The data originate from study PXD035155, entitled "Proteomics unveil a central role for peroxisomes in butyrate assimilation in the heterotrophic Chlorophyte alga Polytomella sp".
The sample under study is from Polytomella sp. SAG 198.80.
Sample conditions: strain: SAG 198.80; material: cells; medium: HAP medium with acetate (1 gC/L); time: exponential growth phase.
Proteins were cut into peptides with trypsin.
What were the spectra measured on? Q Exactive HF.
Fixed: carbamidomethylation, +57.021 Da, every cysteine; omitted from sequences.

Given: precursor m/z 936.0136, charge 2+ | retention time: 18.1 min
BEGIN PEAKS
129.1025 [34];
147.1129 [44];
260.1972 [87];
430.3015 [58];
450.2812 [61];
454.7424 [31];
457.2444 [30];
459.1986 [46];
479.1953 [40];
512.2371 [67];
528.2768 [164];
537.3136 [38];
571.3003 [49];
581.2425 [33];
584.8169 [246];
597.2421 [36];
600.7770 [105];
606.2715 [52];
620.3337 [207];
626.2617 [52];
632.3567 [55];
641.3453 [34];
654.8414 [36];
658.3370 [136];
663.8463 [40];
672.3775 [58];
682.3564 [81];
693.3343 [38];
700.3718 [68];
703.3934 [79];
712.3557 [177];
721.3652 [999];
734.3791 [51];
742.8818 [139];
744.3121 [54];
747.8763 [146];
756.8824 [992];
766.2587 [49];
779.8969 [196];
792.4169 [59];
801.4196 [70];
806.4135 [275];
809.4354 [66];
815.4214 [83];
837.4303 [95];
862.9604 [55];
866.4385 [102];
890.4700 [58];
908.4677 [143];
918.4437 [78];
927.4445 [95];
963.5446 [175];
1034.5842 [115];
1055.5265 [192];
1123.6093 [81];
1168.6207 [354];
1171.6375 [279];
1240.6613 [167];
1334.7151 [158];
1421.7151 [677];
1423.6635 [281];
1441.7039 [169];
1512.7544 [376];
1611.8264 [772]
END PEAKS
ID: KLAHSYHAFLASDAVIK (0.99)
Modifications: none; Molecular formula: C87H135N23O23; Monoisotopic mass: 1870.0101 Da; Mass error: +1.4 ppm; Cleavages seen: 15 of 16; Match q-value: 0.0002; Order taken from the database: K1-L2
Fragment ions:
721.3652,b13++
756.8824,b14++
1611.8264,b15
1421.7151,y13
1512.7544,b14
1168.6207,b10
1171.6375,y11
806.4135,b15++
584.8169,b10++
620.3337,b11++
779.8969,y14++
1055.5265,b9
712.3557,b13-H2O++
963.5446,y9
1441.7039,b13
528.2768,b9++
1334.7151,y12
747.8763,b14-H2O++
908.4677,b8
1034.5842,y10
837.4303,b7
260.1972,y2
815.4214,y15++
682.3564,b6-H2O
703.3934,y7
700.3718,b6
809.4354,a7
450.2812,b4
890.4700,b8-H2O
672.3775,a6
430.3015,y4
632.3567,y6
862.9604,b16++
459.1986,AHSY internal
147.1129,y1
663.8463,b12++
537.3136,b5
654.8414,b12-H2O++
129.1025,y1-H2O
454.7424,b8++